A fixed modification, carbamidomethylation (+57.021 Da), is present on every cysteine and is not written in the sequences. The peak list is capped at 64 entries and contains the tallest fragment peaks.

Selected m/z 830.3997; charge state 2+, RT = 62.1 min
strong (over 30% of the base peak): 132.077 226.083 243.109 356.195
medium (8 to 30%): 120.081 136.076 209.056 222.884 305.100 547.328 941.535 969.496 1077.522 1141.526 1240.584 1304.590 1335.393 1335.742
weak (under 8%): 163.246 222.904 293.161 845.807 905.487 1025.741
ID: NQLYGDGFAM[+15.9949]WLTK (0.90)
Mods: oxidation on M10
Elemental formula: C76H110N18O22S
Monoisotopic mass: 1658.7763 Da
Matched intensity: 63%
Backbone bonds with an ion: 5 of 13
Source protein: L-type lectin-like domain-containing protein (SMACR_07079, A0A8S8ZP51)
Residues: 104-117
Organism: Sordaria macrospora
Measured neutral mass: 1658.785 Da
Order taken from the database: N1-Q2, G5-D6, G7-M10, W11-K14
Annotated peaks:
imm. F: 120.08
imm. Y: 136.08
b2-NH3: 226.08
b2: 243.11
b3: 356.20
y4: 547.33
y8-CH4SO: 905.49
y8: 969.50
y10: 1141.53
y11: 1304.59

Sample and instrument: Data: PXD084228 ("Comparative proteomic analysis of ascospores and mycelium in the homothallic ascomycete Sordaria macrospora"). Species sampled: Sordaria macrospora. Mycelium (liquid SWG, 4 days) or ascospores (solid SWG, 9-12 days) ground in liquid nitrogen, lysed; 12% SDS-PAGE lanes cut into 6 slices, in-gel digestion, C18 STAGE tips; nanoLC C18 on Q Exactive HF, data-dependent top-10 HCD. Sample details: genotype: wild type; medium: SWG medium. Digestion protease: trypsin. Mass spectrometer Q Exactive HF, fragmentation HCD.